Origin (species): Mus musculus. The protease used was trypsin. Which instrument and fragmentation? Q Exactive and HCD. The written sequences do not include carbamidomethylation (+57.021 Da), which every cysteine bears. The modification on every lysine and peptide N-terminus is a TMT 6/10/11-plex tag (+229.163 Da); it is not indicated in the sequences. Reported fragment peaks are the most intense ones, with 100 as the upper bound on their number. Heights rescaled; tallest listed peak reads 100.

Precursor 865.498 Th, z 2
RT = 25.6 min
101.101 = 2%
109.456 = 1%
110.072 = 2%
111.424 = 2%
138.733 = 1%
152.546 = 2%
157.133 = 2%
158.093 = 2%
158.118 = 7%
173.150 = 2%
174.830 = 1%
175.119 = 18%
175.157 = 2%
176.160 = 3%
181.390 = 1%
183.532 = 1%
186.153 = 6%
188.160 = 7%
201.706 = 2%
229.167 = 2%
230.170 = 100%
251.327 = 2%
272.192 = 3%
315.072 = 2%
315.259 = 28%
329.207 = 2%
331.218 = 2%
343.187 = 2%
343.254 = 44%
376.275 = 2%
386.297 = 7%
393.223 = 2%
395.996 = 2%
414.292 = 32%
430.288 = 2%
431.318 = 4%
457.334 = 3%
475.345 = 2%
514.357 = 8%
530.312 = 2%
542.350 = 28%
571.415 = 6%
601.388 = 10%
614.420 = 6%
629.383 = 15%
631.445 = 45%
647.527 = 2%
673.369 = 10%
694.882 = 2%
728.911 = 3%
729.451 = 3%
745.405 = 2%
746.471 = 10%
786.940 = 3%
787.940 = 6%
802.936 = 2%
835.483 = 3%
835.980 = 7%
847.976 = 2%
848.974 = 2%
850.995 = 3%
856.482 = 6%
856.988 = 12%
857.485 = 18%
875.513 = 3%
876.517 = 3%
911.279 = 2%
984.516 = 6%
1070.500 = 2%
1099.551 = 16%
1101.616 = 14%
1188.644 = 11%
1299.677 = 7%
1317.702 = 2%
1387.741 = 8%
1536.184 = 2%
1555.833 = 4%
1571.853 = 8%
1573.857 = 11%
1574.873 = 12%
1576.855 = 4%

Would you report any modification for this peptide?
Nope.

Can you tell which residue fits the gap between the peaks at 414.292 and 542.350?
They sit 128.058 apart, and that matches glutamine (Q) (residue mass 128.059).

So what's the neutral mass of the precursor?
Computed: 1728.981 Da. Method: (m/z − 1.00728) × 2.

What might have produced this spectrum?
{"LAQSPEEDKVR": "99%"}

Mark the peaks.
230.170: tag ion, 631.445: y3, 343.254: b1, 414.292: b2, 542.350: b3, 315.259: a1, 175.119: y1, 857.485: precursor-NH3²⁺ iso1, 1099.551: b8, 629.383: b4, 1101.616: y7, 856.988: precursor-NH3²⁺, 1188.644: y8, 601.388: a4, 746.471: y4, 1387.741: y10, 514.357: a3, 386.297: a2, 1299.677: y9-NH3, 984.516: b7, 614.420: y3-NH3, 876.517: y5 iso1, 728.911: b9²⁺, 875.513: y5, 729.451: y4-NH3, 457.334: internal KV, 158.093: y1-NH3

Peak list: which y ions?
y1, y3, y4, y5, y7, y8 and y10.

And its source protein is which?
Cardiomyopathy-associated protein 5 (Cmya5, Q70KF4), residues 286 to 296.

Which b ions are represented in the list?
b1, b2, b3, b4, b7, b8 and b9.

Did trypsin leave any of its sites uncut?
1, after K9.